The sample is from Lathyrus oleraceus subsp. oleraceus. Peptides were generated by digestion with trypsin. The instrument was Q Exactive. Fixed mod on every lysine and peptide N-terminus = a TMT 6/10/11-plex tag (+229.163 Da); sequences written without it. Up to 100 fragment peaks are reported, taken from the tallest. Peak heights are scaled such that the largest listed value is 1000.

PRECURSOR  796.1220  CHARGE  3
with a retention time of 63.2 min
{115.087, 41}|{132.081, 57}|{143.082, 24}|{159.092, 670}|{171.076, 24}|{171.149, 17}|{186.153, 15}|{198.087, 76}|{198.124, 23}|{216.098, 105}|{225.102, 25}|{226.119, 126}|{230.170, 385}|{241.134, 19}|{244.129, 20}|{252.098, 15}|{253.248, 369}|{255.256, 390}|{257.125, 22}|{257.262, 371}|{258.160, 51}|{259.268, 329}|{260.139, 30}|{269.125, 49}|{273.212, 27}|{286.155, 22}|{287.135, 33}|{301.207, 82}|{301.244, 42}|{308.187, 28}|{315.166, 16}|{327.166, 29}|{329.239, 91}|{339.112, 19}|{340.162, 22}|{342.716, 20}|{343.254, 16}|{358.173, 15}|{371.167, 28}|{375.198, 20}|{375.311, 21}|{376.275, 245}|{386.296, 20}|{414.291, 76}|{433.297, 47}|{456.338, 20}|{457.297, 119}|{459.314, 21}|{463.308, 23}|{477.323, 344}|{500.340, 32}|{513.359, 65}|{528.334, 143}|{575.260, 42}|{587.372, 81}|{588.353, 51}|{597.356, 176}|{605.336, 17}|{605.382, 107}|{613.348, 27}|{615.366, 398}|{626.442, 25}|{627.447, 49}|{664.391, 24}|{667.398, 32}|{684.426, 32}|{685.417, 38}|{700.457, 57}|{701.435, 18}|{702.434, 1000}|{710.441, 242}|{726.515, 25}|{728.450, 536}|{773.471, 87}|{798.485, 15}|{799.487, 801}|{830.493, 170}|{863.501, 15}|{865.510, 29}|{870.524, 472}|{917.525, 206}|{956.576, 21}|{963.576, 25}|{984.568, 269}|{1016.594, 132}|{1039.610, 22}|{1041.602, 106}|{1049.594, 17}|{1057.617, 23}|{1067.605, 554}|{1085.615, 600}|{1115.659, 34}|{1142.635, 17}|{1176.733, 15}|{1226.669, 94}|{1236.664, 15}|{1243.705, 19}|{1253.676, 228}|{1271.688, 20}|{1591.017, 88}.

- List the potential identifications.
  VQASIAANTWVVSGAPQTK (secure, 99%)

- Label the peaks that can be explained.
  internal-AA-CO 115.087
internal-AA 143.082
Imm-W 159.092
internal-NT-H2O 198.087
internal-PQ-CO 198.124
internal-NT 216.098
internal-PQ 226.119
intact tag 230.170
internal-VSG 244.129
internal-AAN 257.125
internal-WV-CO 258.160
internal-QAS-H2O 269.125
internal-WV 286.155
internal-QAS 287.135
a1+ 301.244
internal-VSGA 315.166
internal-PQT 327.166
b1+ 329.239
y4-H2O++ 342.716
internal-AANT 358.173
y1+ 376.275
b2+ 457.297
y2-H2O+ 459.314
y2+ 477.323
a3+ 500.340
b3+ 528.334
y3-H2O+ 587.372
y3-NH3+ 588.353
b4-H2O+ 597.356
y3+ 605.382
b4+ 615.366
y4-H2O+ 684.426
a5+ 700.457
y4+ 702.434
b5-H2O+ 710.441
b5+ 728.450
y5+ 773.471
b6+ 799.487
y6+ 830.493
b7+ 870.524
y7+ 917.525
a8+ 956.576
b8+ 984.568
y8+ 1016.594
a9+ 1057.617
b9-H2O+ 1067.605
b9+ 1085.615
y9+ 1115.659
a10+ 1243.705
b10-H2O+ 1253.676
b10+ 1271.688

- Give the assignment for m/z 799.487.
  Peak at m/z 799.487, assigned b6+: the first 6 residues (VQASIA), charge 1+.

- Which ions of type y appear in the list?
  y1, y2, y3, y4, y5, y6, y7, y8 and y9.

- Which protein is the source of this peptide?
  Nascent polypeptide-associated complex subunit beta (KIW84_074232, A0A9D4ZXR2, Pisum sativum), residues 99 to 117 (other genes whose proteins hold it: 2).

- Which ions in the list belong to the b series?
  b1, b2, b3, b4, b5, b6, b7, b8, b9 and b10.